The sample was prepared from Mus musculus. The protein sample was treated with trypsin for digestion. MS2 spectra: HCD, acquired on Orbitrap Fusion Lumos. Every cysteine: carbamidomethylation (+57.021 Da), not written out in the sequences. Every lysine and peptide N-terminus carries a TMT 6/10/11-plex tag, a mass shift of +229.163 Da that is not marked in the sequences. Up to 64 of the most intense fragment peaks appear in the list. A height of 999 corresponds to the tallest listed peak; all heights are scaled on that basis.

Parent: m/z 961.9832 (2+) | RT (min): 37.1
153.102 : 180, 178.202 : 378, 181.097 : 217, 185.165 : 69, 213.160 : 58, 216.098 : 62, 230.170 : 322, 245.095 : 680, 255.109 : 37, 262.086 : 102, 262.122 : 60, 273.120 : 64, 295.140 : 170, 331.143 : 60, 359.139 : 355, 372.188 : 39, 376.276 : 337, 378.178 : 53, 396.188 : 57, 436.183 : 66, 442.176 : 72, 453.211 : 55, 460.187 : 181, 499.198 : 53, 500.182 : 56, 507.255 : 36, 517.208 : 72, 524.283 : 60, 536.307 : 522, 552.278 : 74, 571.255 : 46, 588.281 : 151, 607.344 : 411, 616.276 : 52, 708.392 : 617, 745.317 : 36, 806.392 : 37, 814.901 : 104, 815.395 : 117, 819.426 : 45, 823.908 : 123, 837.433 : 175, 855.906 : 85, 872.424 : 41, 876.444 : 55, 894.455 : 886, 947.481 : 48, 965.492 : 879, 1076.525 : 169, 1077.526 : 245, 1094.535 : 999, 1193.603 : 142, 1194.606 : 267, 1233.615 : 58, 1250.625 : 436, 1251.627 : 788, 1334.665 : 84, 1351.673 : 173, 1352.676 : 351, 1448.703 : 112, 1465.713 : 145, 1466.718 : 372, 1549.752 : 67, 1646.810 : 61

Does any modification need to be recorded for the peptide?
No, nothing to report.

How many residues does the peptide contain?
14 residues in total.

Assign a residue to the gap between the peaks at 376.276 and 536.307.
A difference of 160.031 is observed; it matches cysteine (C) with carbamidomethylation, residue mass 160.031.

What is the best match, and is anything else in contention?
PMNTGVEAGETACK
Confidence: 0.90

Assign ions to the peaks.
376.276 y1 | 536.307 y2 | 607.344 y3 | 708.392 y4 | 837.433 y5 | 894.455 y6 | 965.492 y7 | 1094.535 y8 | 1193.603 y9 | 1250.625 y10 | 1351.673 y11 | 1465.713 y12 | 819.426 y5-H2O | 876.444 y6-H2O | 947.481 y7-H2O | 1076.525 y8-H2O | 216.098 NT internal | 255.109 NTG-H2O internal | 273.120 NTG internal | 372.188 NTGV internal | 230.170 intact tag